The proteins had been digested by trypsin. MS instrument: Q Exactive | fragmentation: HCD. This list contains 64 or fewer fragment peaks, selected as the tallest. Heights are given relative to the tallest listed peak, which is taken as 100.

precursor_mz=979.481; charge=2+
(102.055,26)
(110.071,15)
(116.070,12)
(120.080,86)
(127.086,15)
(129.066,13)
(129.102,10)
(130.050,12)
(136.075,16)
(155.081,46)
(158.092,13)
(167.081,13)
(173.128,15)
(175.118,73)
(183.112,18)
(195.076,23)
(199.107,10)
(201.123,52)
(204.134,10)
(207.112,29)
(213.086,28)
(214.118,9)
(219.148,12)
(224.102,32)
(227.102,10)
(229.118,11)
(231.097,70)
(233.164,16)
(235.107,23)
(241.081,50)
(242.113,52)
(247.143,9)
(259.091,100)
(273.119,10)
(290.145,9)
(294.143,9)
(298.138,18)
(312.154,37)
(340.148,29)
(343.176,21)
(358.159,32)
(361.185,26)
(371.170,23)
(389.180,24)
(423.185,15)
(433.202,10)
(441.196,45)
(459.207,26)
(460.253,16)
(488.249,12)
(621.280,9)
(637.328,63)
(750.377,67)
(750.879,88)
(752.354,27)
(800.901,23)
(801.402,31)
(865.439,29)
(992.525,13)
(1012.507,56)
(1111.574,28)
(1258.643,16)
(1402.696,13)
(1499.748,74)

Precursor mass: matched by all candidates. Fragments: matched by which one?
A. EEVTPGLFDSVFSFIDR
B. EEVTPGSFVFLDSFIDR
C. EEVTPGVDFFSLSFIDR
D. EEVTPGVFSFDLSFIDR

Option B, EEVTPGSFVFLDSFIDR. Counting the matched b and y ions gives 10 for A, 15 for B, 10 for C and 12 for D.

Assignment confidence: secure, 99%
Fragment ions:
m/z 175.118: y1 +R
m/z 290.145: y2 +D
m/z 637.328: y5 +SFI
m/z 752.354: y6 +D
m/z 865.439: y7 +L
m/z 1012.507: y8 +F
m/z 1111.574: y9 +V
m/z 1258.643: y10 +F
m/z 1402.696: y12 +GS
m/z 1499.748: y13 +P
m/z 750.377: y13++
m/z 800.901: y14++ +T
m/z 259.091: b2 +EE
m/z 358.159: b3 +V
m/z 459.207: b4 +T
m/z 158.092: y1-NH3
m/z 273.119: y2-NH3
m/z 241.081: b2-H2O
m/z 340.148: b3-H2O
m/z 441.196: b4-H2O
m/z 102.055: a1
m/z 231.097: a2
m/z 127.086: internal PG-CO
m/z 155.081: internal PG
m/z 173.128: internal VT-CO
m/z 183.112: internal VT-H2O
m/z 199.107: internal TP
m/z 201.123: internal VT
m/z 207.112: internal SF-CO
m/z 219.148: internal FV-CO
m/z 224.102: internal PGS-H2O
m/z 229.118: internal EV
m/z 235.107: internal SF
m/z 242.113: internal PGS
m/z 247.143: internal FV
m/z 389.180: internal PGSF
m/z 488.249: internal PGSFV
m/z 120.080: Imm-F
m/z 750.879: y13++ isotope
m/z 801.402: y14++ isotope